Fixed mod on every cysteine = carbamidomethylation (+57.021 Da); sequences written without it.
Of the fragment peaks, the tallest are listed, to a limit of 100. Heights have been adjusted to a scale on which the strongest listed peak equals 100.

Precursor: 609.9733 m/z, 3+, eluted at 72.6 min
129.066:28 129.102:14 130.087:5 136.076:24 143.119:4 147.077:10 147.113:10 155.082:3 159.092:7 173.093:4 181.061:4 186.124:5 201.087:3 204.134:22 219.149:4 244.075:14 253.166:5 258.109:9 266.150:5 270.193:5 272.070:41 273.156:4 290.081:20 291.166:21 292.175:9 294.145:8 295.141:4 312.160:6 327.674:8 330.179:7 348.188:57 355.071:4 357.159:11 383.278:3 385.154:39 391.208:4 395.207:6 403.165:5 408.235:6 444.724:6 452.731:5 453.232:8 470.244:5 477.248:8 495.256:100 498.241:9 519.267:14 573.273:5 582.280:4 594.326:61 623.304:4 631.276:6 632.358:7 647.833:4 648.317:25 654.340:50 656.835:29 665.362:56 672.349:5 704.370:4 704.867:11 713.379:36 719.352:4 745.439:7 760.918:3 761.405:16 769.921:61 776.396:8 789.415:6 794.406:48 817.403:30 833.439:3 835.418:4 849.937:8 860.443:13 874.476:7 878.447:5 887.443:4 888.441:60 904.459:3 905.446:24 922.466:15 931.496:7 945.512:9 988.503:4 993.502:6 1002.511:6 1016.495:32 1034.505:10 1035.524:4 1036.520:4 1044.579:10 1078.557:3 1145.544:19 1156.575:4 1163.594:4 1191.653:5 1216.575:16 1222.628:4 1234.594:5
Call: ECLIRYAQEAVFGSGK (confidence 0.99)
PTMs: only the fixed ones
Formula: C80H126N22O25S
Precursor mass error: -0.2 ppm
Intensity explained: 80%
Backbone bonds with an ion: 15 of 15
Taxon: Homo sapiens
Observed mass: 1826.898 Da
Peaks accounted for: [(129.102, "y1-H2O"), (130.087, "y1-NH3"), (136.076, "Y immonium"), (147.113, "y1"), (173.093, "EA-CO internal"), (186.124, "y2-H2O"), (201.087, "EA internal"), (204.134, "y2"), (258.109, "QE internal"), (270.193, "IR internal"), (272.070, "b2-H2O"), (273.156, "y3-H2O"), (290.081, "b2"), (291.166, "y3"), (327.674, "b5-H2O^2"), (330.179, "y4-H2O"), (348.188, "y4"), (383.278, "LIR internal"), (385.154, "b3-H2O"), (391.208, "RYA internal"), (403.165, "b3"), (444.724, "b7-H2O^2"), (452.731, "y9-H2O^2"), (477.248, "y5-H2O"), (495.256, "y5"), (498.241, "b4-H2O"), (519.267, "RYAQ internal"), (573.273, "b9-H2O^2"), (582.280, "b9^2"), (594.326, "y6"), (647.833, "y12-H2O^2"), (648.317, "y12-NH3^2"), (654.340, "b5-H2O"), (656.835, "y12^2"), (665.362, "y7"), (672.349, "b5"), (704.370, "y13-H2O^2"), (704.867, "y13-NH3^2"), (713.379, "y13^2"), (760.918, "y14-H2O^2"), (761.405, "y14-NH3^2"), (769.921, "y14^2"), (776.396, "y8-H2O"), (794.406, "y8"), (817.403, "b6-H2O"), (835.418, "b6"), (849.937, "y15^2"), (888.441, "b7-H2O"), (904.459, "y9-H2O"), (905.446, "y9-NH3"), (922.466, "y9"), (993.502, "y10"), (1016.495, "b8-H2O"), (1034.505, "b8"), (1145.544, "b9-H2O"), (1156.575, "y11"), (1216.575, "b10-H2O"), (1234.594, "b10")]

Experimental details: This sample is of Homo sapiens origin. Experimental condition: strain: U2OS; treatment: untreated; time: 0 h; extract: His10-SUMO-2 conjugate purification (denaturing). Enzymatic digestion was performed using trypsin. How were the ions fragmented? By HCD.